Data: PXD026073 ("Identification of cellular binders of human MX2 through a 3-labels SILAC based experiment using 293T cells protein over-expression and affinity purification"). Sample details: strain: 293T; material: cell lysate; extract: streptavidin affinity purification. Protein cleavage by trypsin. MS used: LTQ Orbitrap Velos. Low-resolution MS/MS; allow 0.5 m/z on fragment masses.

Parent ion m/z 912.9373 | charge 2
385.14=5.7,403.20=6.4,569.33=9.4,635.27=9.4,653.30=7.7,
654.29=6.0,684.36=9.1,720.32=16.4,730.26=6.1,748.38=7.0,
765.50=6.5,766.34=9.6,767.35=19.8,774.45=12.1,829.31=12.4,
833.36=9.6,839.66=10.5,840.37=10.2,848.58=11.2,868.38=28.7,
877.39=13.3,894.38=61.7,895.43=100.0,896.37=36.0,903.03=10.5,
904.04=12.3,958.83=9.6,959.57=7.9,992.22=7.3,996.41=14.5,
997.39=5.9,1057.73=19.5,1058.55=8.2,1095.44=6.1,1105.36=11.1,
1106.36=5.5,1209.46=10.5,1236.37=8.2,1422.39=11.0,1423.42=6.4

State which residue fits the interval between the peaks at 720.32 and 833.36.
The separation is 113.04, consistent with leucine or isoleucine (L/I) at residue mass 113.08.

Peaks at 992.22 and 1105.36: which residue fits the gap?
A difference of 113.14 is observed; it matches leucine or isoleucine (L/I), residue mass 113.08.

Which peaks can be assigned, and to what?
y3 403.20
y6 720.32
y7 833.36
y8 996.41
y9 1095.44
y10 1209.46
y13^2 774.45
b6 730.26
b7 829.31
b8 992.22
b9 1105.36
b10 1236.37
b12 1422.39
y3-H2O 385.14
y13-H2O^2 765.50
prec-H2O^2 904.04
y8+i 997.39
b9+i 1106.36
b12+i 1423.42

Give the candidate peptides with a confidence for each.
NYNSHNVYIMADKQK (0.99)

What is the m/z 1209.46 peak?
What appears at m/z 1209.46 is y10, namely the last 10 residues (NVYIMADKQK), charge 1+.